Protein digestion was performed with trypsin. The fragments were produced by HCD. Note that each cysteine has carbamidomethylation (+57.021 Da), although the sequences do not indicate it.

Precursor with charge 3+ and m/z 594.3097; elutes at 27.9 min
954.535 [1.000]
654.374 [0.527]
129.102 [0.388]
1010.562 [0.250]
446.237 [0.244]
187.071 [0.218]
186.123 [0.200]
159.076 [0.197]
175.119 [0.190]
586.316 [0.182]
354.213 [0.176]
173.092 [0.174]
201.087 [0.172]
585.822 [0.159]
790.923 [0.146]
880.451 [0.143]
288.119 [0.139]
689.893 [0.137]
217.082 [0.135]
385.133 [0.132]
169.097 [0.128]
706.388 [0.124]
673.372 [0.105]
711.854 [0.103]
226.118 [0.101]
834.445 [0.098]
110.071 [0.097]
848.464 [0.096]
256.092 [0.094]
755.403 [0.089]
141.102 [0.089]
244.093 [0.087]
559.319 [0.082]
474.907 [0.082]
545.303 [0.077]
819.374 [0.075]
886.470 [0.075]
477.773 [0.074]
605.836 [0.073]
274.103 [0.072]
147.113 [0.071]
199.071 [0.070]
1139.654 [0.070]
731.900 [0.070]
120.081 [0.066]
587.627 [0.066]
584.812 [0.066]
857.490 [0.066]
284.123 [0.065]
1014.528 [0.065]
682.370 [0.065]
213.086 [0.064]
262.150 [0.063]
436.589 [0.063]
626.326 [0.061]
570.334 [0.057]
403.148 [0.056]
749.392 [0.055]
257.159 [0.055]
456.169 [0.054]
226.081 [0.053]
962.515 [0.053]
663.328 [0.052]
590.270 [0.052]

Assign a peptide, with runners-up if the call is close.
{"DASEAPAGKPALQVPSSR": "99%"}

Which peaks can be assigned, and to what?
{"y9": 954.54, "y13 2+": 654.37, "y4": 446.24, "b2": 187.07, "internal-GK": 186.12, "a2": 159.08, "y1": 175.12, "internal-PAGK": 354.21, "internal-EA-CO": 173.09, "internal-EA": 201.09, "internal-ASE": 288.12, "y14 2+": 689.89, "internal-SE": 217.08, "b4-H2O": 385.13, "internal-AP": 169.10, "internal-PAG": 226.12, "b3-H2O": 256.09, "internal-AP-CO": 141.10, "y5": 545.30, "y9 2+": 477.77, "b3": 274.10, "internal-SE-H2O": 199.07, "y11": 1139.65, "y8": 857.49, "y2": 262.15, "y11 2+": 570.33, "b4": 403.15, "internal-AGK": 257.16, "b5-H2O": 456.17}

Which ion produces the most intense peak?
Identity of m/z 954.535: y9 - the last 9 residues (PALQVPSSR), charge 1+.

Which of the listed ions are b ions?
b2, b3 and b4.

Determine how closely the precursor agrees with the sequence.
The error is -2.4 ppm, given a calculated m/z of 594.3111.